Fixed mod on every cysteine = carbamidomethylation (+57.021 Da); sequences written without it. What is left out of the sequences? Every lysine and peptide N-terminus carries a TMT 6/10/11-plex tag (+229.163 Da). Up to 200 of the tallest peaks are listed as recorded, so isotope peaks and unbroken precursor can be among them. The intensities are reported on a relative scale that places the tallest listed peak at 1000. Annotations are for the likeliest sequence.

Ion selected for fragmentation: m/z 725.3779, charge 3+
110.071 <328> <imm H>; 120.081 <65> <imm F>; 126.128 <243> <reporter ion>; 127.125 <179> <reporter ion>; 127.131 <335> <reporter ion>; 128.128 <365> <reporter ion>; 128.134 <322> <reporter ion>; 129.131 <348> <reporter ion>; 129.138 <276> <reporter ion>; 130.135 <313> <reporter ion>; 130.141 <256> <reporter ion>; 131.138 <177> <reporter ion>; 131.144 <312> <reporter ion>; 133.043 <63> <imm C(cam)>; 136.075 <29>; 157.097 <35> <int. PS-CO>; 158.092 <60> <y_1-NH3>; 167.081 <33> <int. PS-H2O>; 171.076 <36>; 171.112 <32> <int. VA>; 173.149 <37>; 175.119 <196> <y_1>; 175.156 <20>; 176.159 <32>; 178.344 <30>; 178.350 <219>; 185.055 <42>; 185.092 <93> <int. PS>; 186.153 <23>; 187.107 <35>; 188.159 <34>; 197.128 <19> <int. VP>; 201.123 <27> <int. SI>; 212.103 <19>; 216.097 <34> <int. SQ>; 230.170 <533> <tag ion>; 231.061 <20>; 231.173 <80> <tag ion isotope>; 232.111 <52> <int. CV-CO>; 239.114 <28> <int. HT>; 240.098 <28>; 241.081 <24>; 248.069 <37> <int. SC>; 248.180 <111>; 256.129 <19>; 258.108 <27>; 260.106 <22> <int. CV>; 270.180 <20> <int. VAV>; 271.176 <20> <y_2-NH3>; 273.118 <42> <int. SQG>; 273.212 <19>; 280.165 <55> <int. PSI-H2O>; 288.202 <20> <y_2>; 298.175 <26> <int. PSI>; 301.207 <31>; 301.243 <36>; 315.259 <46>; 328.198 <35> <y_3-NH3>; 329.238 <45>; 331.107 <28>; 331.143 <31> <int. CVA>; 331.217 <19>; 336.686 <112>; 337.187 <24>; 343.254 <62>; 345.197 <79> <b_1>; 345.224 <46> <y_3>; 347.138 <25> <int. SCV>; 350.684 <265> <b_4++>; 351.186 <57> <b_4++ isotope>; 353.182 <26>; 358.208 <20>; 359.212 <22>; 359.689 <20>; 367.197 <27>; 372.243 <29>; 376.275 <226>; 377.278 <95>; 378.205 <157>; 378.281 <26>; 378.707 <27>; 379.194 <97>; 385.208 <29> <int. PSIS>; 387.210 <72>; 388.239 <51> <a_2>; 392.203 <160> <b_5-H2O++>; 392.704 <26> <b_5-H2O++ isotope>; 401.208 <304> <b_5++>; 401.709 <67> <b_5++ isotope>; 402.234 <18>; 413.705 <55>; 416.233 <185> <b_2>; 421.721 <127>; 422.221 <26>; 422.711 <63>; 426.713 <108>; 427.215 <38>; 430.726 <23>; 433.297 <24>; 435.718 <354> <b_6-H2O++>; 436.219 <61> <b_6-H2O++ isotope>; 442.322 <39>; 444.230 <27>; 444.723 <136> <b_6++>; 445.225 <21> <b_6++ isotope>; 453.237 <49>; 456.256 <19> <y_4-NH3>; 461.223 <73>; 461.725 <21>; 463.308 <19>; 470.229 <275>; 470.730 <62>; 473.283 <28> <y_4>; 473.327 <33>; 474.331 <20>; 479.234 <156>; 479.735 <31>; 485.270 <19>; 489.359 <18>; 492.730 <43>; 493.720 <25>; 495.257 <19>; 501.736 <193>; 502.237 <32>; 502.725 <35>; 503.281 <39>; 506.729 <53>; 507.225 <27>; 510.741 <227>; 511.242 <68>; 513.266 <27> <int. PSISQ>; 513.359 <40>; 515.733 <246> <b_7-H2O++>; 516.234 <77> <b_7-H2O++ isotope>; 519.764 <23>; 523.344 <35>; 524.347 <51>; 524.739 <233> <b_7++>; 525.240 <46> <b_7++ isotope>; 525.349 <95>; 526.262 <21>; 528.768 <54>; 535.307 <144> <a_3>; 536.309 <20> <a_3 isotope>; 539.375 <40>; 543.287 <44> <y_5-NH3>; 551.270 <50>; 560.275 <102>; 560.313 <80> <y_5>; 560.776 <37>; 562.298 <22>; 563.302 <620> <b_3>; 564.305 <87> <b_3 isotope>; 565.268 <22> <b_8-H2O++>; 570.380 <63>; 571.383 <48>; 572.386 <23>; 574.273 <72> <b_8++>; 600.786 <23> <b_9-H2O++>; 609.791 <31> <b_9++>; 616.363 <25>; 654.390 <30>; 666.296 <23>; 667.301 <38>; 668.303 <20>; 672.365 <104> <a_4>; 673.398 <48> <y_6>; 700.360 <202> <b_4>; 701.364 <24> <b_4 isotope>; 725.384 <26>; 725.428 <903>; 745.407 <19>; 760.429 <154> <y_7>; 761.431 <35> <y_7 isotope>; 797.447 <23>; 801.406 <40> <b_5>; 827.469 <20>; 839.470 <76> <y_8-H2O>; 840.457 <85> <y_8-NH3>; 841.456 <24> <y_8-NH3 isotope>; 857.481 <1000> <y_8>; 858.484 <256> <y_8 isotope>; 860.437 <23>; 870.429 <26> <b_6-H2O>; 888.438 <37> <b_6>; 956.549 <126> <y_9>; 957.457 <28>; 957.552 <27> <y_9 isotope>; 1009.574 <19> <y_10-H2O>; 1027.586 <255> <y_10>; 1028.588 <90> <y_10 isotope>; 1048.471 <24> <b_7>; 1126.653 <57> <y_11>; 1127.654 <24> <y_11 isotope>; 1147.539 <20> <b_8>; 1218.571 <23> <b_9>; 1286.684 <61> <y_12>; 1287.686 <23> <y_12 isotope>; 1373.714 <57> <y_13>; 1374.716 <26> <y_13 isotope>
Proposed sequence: DAFHTSCVAVPSISQGLR
Certainty: 99%
Could also be: n/a
Mass error: -1.6 ppm
Bonds covered: 17 of 17
Measured neutral mass: 2173.112 Da
Residues the ladder does not order: none

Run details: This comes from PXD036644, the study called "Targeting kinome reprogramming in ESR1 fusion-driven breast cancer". Species listed for the study: Homo sapiens and Mus musculus. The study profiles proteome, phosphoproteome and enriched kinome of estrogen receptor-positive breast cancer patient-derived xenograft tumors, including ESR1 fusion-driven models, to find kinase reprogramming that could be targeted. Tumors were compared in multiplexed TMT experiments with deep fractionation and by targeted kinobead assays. The sample: material: patient-derived xenograft tumor; clinical group: ER-positive breast cancer; fraction: 04. Digested with trypsin. Fragmentation: HCD; instrument: LTQ Orbitrap.